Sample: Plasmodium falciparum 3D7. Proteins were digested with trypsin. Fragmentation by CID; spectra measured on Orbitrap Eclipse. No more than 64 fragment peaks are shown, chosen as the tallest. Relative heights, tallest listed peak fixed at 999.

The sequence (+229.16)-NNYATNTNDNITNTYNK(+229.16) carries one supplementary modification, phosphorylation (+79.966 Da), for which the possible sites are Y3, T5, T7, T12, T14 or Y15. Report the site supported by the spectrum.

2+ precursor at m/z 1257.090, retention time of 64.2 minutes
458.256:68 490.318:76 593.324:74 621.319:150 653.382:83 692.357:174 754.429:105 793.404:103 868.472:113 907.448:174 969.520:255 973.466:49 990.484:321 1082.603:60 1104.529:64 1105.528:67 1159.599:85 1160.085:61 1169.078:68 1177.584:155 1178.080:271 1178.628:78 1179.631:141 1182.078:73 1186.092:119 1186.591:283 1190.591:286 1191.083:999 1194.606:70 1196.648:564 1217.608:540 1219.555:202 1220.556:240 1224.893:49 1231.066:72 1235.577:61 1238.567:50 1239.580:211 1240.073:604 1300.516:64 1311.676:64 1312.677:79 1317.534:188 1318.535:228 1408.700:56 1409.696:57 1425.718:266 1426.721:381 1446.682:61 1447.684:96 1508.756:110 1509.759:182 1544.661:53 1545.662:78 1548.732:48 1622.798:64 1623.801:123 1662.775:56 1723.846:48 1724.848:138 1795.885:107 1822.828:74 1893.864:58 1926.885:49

The modification is placed on T7, which gives (+229.16)-NNYATNT(+79.97)NDNITNTYNK(+229.16). The signal assigned to b5 at 793.404 and b6 at 907.448 is compatible with T7 and not with T5. T7 accounts for b3 at 621.319, b4 at 692.357 and b6 at 907.448, which Y3 cannot do. The ion evidence from y6 at 969.520, y8 at 1196.648 and y10 at 1425.718 matches a modified T7 and not a modification on T12.

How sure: very high
Assignments: y2 490.32 | y3 653.38 | y4 754.43 | y5 868.47 | y6 969.52 | y7 1082.60 | y8 1196.65 | y9 1311.68 | y10 1425.72 | b2 458.26 | b3 621.32 | b4 692.36 | b5 793.40 | b6 907.45 | b9 1317.53 | b11 1544.66 | y8-H2O 1178.63 | y8-NH3 1179.63 | y10-NH3 1408.70 | y11-H3PO4 1508.76 | y12-H3PO4 1622.80 | y13-H3PO4 1723.85 | b7-H3PO4 990.48 | b8-H3PO4 1104.53 | b9-H3PO4 1219.56 | b9-NH3 1300.52 | b11-H3PO4 1446.68 | a3 593.32 | b8-H3PO4 isotope 1105.53 | b9-H3PO4 isotope 1220.56 | y9 isotope 1312.68 | b9 isotope 1318.54 | y10-NH3 isotope 1409.70 | y10 isotope 1426.72 | b11-H3PO4 isotope 1447.68 | y11-H3PO4 isotope 1509.76 | b11 isotope 1545.66 | y12-H3PO4 isotope 1623.80